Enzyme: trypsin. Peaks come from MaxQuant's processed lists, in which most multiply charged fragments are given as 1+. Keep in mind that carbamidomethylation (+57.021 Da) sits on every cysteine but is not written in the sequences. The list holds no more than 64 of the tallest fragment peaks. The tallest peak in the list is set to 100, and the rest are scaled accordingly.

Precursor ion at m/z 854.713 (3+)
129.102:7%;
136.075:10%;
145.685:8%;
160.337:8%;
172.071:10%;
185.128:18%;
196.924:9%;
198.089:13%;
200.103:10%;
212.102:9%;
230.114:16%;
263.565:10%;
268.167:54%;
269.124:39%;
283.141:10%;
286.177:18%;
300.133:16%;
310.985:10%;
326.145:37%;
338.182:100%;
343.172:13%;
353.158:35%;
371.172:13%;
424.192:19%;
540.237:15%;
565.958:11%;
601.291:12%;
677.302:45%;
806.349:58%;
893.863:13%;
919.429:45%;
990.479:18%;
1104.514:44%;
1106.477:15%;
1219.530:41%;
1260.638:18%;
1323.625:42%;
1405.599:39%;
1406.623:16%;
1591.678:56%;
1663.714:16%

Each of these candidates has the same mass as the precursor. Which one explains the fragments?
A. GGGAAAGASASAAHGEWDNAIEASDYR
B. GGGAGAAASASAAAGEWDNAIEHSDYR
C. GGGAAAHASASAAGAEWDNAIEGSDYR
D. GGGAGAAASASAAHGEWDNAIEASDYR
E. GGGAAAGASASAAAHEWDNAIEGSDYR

Final answer: B, GGGAGAAASASAAAGEWDNAIEHSDYR. Tally of matched b and y ions: 3 for A, 13 for B, 3 for C, 5 for D and 4 for E.

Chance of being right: 0.99
Annotation: 136.075 (immonium Y), 172.071 (b3), 185.128 (int(AI)), 200.103 (int(AGA)), 212.102 (int(AAS-H2O)), 230.114 (int(AAS)), 300.133 (b5), 338.182 (y2), 343.172 (a6), 353.158 (b6-H2O), 371.172 (b6), 424.192 (b7-H2O), 540.237 (y4), 677.302 (y5), 806.349 (y6), 919.429 (y7), 990.479 (y8), 1104.514 (y9), 1219.530 (y10), 1405.599 (y11), 1591.678 (y13)